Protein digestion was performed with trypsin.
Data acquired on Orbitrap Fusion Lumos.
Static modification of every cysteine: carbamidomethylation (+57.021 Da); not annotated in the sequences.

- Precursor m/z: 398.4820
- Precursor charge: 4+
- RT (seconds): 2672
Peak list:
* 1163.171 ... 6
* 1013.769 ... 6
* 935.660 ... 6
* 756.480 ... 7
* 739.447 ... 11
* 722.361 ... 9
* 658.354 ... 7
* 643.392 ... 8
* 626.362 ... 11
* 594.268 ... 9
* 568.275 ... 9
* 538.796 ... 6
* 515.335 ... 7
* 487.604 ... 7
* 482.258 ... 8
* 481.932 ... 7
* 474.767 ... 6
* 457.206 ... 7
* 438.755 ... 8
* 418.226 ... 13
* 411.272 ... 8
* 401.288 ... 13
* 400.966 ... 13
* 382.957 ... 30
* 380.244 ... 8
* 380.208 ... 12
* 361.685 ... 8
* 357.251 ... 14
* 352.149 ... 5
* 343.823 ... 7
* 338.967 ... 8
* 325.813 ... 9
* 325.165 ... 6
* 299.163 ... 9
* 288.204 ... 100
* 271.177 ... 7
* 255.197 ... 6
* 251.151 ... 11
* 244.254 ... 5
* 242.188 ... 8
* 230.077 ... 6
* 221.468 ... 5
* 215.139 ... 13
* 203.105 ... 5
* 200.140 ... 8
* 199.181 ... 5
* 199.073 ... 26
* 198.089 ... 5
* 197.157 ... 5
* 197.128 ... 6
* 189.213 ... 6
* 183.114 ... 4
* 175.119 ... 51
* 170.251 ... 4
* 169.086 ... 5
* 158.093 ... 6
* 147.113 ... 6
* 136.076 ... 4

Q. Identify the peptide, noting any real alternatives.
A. IKNDNIHIQNIIR
Est. probability: 98%

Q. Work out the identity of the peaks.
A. 158.093 [y1-NH3], 175.119 [y1], 230.077 [internal ND], 242.188 [b2], 251.151 [internal IH], 271.177 [y2-NH3], 288.204 [y2], 401.288 [y3], 418.226 [b7++], 438.755 [y7-NH3++], 457.206 [internal NDNI], 474.767 [b8++], 515.335 [y4], 538.796 [b9++], 568.275 [b5-NH3], 626.362 [y5-NH3], 643.392 [y5], 739.447 [y6-NH3], 756.480 [y6]

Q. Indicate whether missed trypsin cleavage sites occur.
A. The peptide has 1, after K2.

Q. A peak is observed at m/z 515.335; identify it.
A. m/z 515.335: y4, the last 4 residues (NIIR), charge 1+.

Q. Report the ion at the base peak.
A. m/z 288.204 is y2: the last 2 residues (IR), charge 1+.